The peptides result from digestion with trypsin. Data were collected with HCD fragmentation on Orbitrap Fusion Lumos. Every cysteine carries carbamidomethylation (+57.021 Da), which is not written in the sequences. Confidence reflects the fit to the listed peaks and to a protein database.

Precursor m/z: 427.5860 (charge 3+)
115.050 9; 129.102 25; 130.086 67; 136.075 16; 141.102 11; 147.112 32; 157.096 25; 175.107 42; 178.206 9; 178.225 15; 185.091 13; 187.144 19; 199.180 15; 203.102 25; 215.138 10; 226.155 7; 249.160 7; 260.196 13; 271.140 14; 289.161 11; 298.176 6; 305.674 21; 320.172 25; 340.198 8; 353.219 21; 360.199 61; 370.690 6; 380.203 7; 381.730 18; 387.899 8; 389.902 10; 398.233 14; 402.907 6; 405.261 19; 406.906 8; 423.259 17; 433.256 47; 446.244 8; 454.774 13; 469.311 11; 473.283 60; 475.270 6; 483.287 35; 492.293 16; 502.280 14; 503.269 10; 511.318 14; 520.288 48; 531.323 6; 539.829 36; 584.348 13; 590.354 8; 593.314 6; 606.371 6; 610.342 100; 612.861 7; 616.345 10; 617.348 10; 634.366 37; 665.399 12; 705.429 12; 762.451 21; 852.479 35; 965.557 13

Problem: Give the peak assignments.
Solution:
mz,ion
289.161,y2+
360.199,y3+
473.283,y4+
610.342,y5+
305.674,y5++
852.479,y6+
965.557,y7+
483.287,y7++
539.829,y8++
590.354,y9++
203.102,b2+
593.314,y5-NH3+
185.091,b2-H2O+
298.176,b3-H2O+
175.107,a2+
469.311,internal LLK[GG]
606.371,internal LLK[GG]H

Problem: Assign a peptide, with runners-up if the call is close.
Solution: TTLLK[GG]HIANR
P(correct): 99%

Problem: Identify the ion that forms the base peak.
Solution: The ion observed at m/z 610.342 is y5+. It represents the last 5 residues (HIANR), charge 1+.